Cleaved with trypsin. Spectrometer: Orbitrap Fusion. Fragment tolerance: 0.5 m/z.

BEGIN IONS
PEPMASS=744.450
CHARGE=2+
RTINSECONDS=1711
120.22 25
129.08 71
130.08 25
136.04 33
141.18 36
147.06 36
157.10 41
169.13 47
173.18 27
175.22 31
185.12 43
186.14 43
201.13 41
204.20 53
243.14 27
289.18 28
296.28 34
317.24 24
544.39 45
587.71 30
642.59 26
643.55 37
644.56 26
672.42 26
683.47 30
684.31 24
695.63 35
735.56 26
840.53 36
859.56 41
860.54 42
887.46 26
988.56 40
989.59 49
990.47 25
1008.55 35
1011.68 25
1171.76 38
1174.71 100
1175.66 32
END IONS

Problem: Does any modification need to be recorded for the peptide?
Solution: No, none to report.

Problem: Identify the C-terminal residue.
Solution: It is lysine (K).

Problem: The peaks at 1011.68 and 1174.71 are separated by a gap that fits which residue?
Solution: Measured gap 163.03 versus residue mass 163.06: a match to tyrosine (Y).

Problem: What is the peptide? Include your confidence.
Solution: VTIYTARPGIVIGK (prob. 99%)

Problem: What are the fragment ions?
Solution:
129.08 → y1-H2O
136.04 → Y immonium
147.06 → y1
173.18 → a2
201.13 → b2
204.20 → y2
296.28 → b3-H2O
317.24 → y3
587.71 → y11^2+
683.47 → y7
735.56 → precursor-H2O^2+
1011.68 → y10
1171.76 → b11
1174.71 → y11
1175.66 → y11 isotope

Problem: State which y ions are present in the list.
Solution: y1, y2, y3, y7, y10 and y11.

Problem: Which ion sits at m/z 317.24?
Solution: The peak at m/z 317.24 is assigned to y3, which represents the last 3 residues (IGK), charge 1+.